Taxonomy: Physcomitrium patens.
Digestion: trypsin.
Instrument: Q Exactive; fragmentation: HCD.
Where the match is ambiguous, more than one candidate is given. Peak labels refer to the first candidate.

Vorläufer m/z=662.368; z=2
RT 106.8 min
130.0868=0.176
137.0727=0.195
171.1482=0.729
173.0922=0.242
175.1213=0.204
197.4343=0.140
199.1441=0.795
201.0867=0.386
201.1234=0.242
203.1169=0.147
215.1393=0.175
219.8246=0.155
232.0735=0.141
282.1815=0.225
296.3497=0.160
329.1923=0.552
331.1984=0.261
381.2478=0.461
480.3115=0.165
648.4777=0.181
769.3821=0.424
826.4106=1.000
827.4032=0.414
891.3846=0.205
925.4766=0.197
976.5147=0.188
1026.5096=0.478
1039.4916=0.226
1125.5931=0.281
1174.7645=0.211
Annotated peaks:
175.1213: y1 +R
329.1923: y3 +GP
769.3821: y7
826.4106: y8 +G
925.4766: y9 +V
1026.5096: y10 +T
1125.5931: y11 +V
199.1441: b2 +VV
381.2478: b4-H2O
480.3115: b5-H2O
171.1482: a2
201.1234: int. VT
Hits:
  VVVTVGPVEDGPR [0.99]
PTMs: none; Molecular formula: C58H98N16O19; Calculated mass: 1322.7194 Da; Matched intensity: 59%; Bond coverage: 7 of 12; From protein: NAD(P)-binding domain-containing protein (LOC112284269, A0A2K1L8C3); Location: 296-308; Order not shown by the fragments: P7-D10, G11-P12